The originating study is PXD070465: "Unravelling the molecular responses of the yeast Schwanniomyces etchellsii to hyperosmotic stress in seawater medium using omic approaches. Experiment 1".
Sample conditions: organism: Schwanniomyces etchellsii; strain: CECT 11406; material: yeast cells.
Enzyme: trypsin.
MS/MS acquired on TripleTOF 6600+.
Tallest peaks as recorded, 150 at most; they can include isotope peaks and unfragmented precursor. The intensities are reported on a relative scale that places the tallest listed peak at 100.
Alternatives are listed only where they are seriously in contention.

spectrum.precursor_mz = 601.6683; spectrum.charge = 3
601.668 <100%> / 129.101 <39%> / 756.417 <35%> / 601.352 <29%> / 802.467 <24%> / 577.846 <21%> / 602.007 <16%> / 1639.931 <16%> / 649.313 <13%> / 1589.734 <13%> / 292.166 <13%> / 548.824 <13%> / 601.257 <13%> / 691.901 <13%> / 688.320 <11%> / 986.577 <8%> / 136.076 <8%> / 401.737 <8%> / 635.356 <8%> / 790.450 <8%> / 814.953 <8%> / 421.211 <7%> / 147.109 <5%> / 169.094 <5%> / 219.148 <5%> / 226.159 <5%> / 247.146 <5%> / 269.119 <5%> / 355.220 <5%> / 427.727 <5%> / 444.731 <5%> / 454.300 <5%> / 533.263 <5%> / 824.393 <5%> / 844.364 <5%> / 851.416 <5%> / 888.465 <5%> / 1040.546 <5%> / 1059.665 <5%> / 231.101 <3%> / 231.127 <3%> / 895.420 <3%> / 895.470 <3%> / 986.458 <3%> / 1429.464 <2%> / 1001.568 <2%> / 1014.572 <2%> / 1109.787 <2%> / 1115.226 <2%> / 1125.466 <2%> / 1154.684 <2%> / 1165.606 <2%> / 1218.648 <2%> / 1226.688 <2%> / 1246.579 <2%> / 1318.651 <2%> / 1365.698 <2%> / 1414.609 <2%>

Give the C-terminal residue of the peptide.
Lysine [K].

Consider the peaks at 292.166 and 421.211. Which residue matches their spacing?
The gap is 129.045, which matches glutamate (E), residue mass 129.043.

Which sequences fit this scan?
YKEIDPAALPKTESLK - very strong, 99%

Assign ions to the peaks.
  129.101 y1-H2O
  136.076 imm Y
  292.166 b2
  401.737 y7++
  421.211 b3
  444.731 b8++
  577.846 y11++
  601.668 parent+++
  602.007 parent+++ isotope
  635.356 y12++
  649.313 b5
  691.901 y13++
  756.417 y14++
  802.467 y7
  888.465 b8
  986.577 y9
  1154.684 y11
  1226.688 b11
  1639.931 y15

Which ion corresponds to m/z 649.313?
The ion observed at m/z 649.313 is b5. It represents the first 5 residues (YKEID), charge 1+.

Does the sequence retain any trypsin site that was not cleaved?
The number of missed sites is 2: after K2 and K11.